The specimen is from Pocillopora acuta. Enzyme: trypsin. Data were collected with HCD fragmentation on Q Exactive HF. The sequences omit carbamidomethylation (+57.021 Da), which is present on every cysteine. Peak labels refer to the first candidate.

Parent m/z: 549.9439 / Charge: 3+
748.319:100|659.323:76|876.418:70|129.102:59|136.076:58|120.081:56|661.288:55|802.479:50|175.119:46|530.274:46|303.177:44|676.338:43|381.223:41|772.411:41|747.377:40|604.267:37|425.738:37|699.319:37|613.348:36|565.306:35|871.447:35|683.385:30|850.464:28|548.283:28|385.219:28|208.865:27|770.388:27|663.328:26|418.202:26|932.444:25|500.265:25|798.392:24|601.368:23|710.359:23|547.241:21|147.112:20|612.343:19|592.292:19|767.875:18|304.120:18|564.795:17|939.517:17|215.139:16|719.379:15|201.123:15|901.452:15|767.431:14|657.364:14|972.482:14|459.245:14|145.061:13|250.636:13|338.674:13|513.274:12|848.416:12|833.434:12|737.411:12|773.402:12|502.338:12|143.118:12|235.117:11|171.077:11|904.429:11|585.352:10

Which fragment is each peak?
Imm-F = 120.081, Imm-Y = 136.076, y1 = 175.119, b5²⁺ = 338.674, b3 = 385.219, y3 = 459.245, b4 = 548.283, y5 = 659.323, b5 = 676.338, a6 = 719.379, b6 = 747.377, y6 = 772.411, b7 = 876.418, y7 = 901.452, y8 = 972.482

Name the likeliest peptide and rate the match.
RLDYQAEIEAFHR (prob. 0.99)
Looks chimeric with: KLLFVGSGVSGGEDGAR [z=3] - y3 = 303.177, y4 = 418.202, b4 = 502.338, y6 = 604.267, y7 = 661.288, y8 = 748.319, b8 = 802.479